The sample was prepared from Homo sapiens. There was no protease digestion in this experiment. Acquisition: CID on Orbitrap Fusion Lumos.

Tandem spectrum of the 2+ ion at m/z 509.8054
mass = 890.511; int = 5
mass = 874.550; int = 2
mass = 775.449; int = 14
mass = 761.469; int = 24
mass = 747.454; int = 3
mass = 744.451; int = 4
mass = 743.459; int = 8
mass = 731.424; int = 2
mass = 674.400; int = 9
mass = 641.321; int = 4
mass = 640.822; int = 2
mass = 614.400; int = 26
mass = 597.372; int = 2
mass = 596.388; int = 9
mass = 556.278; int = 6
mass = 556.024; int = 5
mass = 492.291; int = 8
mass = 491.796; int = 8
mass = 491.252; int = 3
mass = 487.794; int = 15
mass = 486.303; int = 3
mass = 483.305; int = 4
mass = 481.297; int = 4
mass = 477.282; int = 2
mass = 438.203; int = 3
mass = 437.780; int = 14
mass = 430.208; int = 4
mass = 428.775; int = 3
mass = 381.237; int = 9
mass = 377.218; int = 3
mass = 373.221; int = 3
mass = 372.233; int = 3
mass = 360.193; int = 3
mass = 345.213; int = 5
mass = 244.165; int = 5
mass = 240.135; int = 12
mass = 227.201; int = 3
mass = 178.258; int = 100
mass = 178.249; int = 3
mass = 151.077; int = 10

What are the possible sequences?
GSLFLRTPK [0.99]

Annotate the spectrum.
614.400: y5; 761.469: y6; 437.780: y7 2+; 775.449: b7; 240.135: b3-H2O; 674.400: b6; 596.388: y5-H2O; 381.237: y6 2+; 743.459: y6-H2O; 345.213: y3; 244.165: y2; 483.305: y4-H2O; 481.297: y8 2+; 428.775: y7-H2O 2+; 747.454: a7; 372.233: y6-H2O 2+; 597.372: y5-NH3; 874.550: y7

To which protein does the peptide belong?
L-lactate dehydrogenase A chain (LDHA, P00338), residues 68 to 76.

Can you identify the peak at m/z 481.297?
m/z: 481.297 | Ion: y8 2+ | Description: the last 8 residues (SLFLRTPK), charge 2+

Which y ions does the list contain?
y2, y3, y5, y6, y7 and y8.

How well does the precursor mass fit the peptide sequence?
The theoretical value, m/z 509.8058, yields a relative error of -0.9 ppm.